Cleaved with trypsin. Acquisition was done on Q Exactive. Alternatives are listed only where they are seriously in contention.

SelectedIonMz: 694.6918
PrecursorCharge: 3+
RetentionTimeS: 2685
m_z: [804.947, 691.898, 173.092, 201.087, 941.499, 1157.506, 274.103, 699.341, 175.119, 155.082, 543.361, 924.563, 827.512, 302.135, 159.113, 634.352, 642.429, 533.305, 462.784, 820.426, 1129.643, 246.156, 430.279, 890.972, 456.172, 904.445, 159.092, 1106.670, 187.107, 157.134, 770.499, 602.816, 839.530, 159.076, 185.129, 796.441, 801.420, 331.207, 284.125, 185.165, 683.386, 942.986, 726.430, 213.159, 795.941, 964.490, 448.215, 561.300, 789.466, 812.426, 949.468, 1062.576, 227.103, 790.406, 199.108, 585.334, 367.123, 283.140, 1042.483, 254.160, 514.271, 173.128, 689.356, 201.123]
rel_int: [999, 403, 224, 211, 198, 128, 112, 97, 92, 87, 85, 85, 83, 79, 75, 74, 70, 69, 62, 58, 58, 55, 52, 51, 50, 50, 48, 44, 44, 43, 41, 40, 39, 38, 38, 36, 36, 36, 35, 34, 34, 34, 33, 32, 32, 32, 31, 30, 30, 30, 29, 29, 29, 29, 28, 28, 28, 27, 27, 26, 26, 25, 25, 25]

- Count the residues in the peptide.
  Its length is 19 residues.

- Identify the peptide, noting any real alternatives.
  AETGDPEPRPLVWTGTSLR [confident]

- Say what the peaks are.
  TG internal at 159.076 | Imm-W at 159.092 | a2+ at 173.092 | SL-CO internal at 173.128 | y1+ at 175.119 | LV-CO internal at 185.165 | PE-CO internal at 199.108 | b2+ at 201.087 | SL internal at 201.123 | LV internal at 213.159 | PE internal at 227.103 | PR internal at 254.160 | TGD internal at 274.103 | b3-H2O+ at 284.125 | b3+ at 302.135 | b5-H2O+ at 456.172 | y5+ at 533.305 | y6+ at 634.352 | y12-NH3++ at 683.386 | y12++ at 691.898 | y14-H2O++ at 795.941 | y14-NH3++ at 796.441 | y14++ at 804.947 | y7+ at 820.426 | y16++ at 890.972 | y17++ at 941.499 | y10+ at 1129.643